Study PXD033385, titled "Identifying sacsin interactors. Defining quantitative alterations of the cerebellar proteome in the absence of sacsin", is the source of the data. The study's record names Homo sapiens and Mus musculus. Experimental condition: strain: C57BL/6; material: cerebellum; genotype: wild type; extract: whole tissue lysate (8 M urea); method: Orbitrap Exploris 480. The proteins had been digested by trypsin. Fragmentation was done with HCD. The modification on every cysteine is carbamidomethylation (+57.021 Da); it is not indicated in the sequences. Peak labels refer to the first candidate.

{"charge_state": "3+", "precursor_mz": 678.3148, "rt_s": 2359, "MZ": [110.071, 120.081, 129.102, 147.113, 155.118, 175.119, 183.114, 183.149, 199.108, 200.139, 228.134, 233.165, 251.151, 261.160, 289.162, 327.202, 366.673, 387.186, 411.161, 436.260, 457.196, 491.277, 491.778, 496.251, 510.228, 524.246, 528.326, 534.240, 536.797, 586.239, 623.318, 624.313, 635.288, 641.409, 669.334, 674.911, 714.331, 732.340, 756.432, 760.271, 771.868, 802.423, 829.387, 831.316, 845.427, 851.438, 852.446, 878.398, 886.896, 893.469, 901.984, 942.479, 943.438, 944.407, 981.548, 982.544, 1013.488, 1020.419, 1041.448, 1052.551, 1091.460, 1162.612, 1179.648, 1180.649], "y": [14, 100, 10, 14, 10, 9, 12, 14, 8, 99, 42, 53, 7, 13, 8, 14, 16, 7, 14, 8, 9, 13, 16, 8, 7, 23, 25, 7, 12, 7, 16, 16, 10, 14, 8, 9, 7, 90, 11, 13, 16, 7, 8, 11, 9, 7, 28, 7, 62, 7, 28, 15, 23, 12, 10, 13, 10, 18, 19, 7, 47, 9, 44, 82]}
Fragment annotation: {"147.113": "y1", "534.240": "y4", "635.288": "y5", "732.340": "y6", "366.673": "y6++", "845.427": "y7", "942.479": "y8", "771.868": "y13++", "829.387": "y14++", "886.896": "y15++", "943.438": "y16++", "261.160": "b2", "1020.419": "b8", "1091.460": "b9", "129.102": "y1-H2O", "387.186": "y3-H2O", "714.331": "y6-H2O", "233.165": "a2", "199.108": "int(PT)", "457.196": "int(PTEE)", "586.239": "int(PTEEE)", "120.081": "imm F"}
Best match: FLDDEREDAPLPTEEEK
Estimated confidence: confident, 99%
Modified residues: none | Chemical formula: C87H133N21O35 | Precursor mass error: -2.3 ppm | Intensity explained: 42% | Bonds covered: 11 of 16 | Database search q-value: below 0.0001 | From protein: Rap guanine nucleotide exchange factor 4 (Rapgef4, Q9EQZ6) | Protein positions: 289-305 | Organism: Mus musculus | Neutral mass: 2031.923 Da | Order taken from the database: E5-D8
Likely co-fragmented peptide: NLVTGDHIPTPQDLPQRK, charge 3, m/z 677.03; its peaks: b2 228.134, b3 327.202, y4 528.326, y5 641.409, y6 756.432, y8 981.548, y10 1179.648